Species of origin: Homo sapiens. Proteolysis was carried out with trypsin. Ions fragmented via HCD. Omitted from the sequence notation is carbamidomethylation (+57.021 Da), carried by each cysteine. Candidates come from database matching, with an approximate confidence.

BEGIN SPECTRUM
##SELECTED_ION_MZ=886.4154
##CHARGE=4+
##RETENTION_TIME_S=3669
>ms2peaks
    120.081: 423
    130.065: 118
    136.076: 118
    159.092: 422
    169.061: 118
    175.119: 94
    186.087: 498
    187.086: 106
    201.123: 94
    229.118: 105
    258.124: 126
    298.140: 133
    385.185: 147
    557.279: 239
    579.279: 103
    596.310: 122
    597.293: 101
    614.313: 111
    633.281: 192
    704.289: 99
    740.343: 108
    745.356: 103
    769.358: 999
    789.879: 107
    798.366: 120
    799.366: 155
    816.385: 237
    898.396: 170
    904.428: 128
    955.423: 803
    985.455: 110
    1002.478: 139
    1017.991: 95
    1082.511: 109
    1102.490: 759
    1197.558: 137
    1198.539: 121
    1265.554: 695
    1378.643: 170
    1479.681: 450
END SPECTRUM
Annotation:
y1 +R 175.119
y5 557.279
y7 +PD 769.358
y7++ 385.185
y8 +E 898.396
y9 +G 955.423
y10 +F 1102.490
y11 +Y 1265.554
y11++ 633.281
y12 +L 1378.643
y13 +T 1479.681
y13++ 740.343
y14++ +V 789.879
y18++ 1017.991
y19++ +E 1082.511
y21++ +TE 1197.558
b2 +AN 186.087
b6 614.313
b7 +M 745.356
b8 +A 816.385
b9 +W 1002.478
b2-NH3 169.061
b6-NH3 597.293
b8-NH3 799.366
TV internal 201.123
ID internal 229.118
AW internal 258.124
immonium F 120.081
immonium Y 136.076
immonium W 159.092
Possible identities:
1) ANIDTVMAWFTEEDLDLVTLYFGEPDSTGHR (99%)
Mods: none; Monoisotopic mass: 3541.6348 Da; Intensity explained: 87%; Source protein: Ectonucleotide pyrophosphatase/phosphodiesterase family member 7 (ENPP7, Q6UWV6); Position in protein: 174-204; Observed mass: 3541.632 Da; Order not shown by the fragments: A1-N2, I3-V6, T11-E12, D14-L17, P25-D26, S27-H30